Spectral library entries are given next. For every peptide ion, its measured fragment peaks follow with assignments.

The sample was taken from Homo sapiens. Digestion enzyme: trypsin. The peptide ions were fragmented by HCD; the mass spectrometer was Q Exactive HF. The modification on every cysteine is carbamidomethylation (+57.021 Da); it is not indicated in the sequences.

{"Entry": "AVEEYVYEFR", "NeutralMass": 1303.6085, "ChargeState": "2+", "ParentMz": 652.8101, "msms": [[102.0552,14,"imm E"],[110.0714,20],[120.0807,10,"imm F"],[129.1021,21],[136.0755,14,"imm Y"],[143.1177,100,"a2"],[147.1127,13],[157.1333,13],[169.1333,7],[171.1125,63,"b2"],[175.1187,16,"y1"],[185.1283,10],[187.1076,6],[197.1279,9],[201.1227,7],[226.1541,10],[227.1023,7],[231.0970,13],[244.1653,66],[259.0919,7],[267.1086,10],[284.6761,7],[288.2028,7],[300.1551,22,"b3"],[310.2119,8],[322.1877,12,"y2"],[325.1870,18],[326.1694,16],[331.1685,33],[341.1810,7],[345.1657,18],[356.1447,9],[358.2070,11],[401.7078,24],[424.1463,9],[465.2093,14],[493.2030,34],[499.7670,11],[552.2991,8],[568.3447,34],[569.3402,22],[595.8127,11],[614.2919,24,"y4"],[639.3832,17],[640.3758,12],[689.3204,16],[713.3604,18,"y5"],[768.4261,10],[802.4061,20],[831.4702,7],[869.4701,15],[876.4239,20,"y6"],[892.9836,11],[905.3018,20],[915.4949,10],[917.5051,9],[918.5040,15],[983.5476,7],[1005.4744,15,"y7"],[1119.3912,16],[1134.5081,25,"y8"],[1216.6279,7],[1291.7645,9],[1292.7520,13]]}
Certainty: firm, 99%

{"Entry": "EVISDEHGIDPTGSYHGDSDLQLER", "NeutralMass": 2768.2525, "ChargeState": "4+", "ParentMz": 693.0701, "msms": [[193.0961,7],[199.1801,9],[201.1229,43,"a2"],[213.1596,9],[215.1386,16],[229.1177,20,"b2"],[328.1864,26],[358.1613,11],[471.2458,7],[498.2418,7],[569.2772,11],[585.2794,14,"y10++"],[622.3344,10],[658.3966,11,"y5"],[667.3129,11],[682.3665,9],[688.8694,8],[689.3496,11],[699.6575,9,"y19+++"],[726.0082,7],[737.3379,8],[738.8395,11,"y13++"],[752.3526,9],[754.2913,16],[769.3685,11],[771.3817,10],[781.3682,15],[789.3533,11,"y14++"],[790.3604,18],[796.4012,7],[797.3840,15],[799.4424,8],[808.3754,25],[810.0256,40,"y22+++"],[811.9272,20],[814.4045,59],[815.0774,10],[815.4099,100],[815.7208,12],[828.8860,7,"y15-H2O++"],[837.8885,43,"y15++"],[847.7257,20,"y23+++"],[860.4407,10,"y7"],[862.3918,9],[867.3779,9,"b8"],[875.9208,8],[882.4677,12],[895.4011,10,"y16++"],[923.9758,10],[932.9851,59],[943.4711,15],[944.4520,19],[980.4567,17,"b9"],[991.5836,16],[1008.4719,9],[1032.4921,36,"y9"],[1058.5187,12],[1077.4819,8,"b10-H2O"],[1092.6117,7],[1160.5702,10],[1169.5620,12,"y10"],[1171.5559,11],[1172.5557,24],[1193.6669,8]]}
Certainty: firm, 99%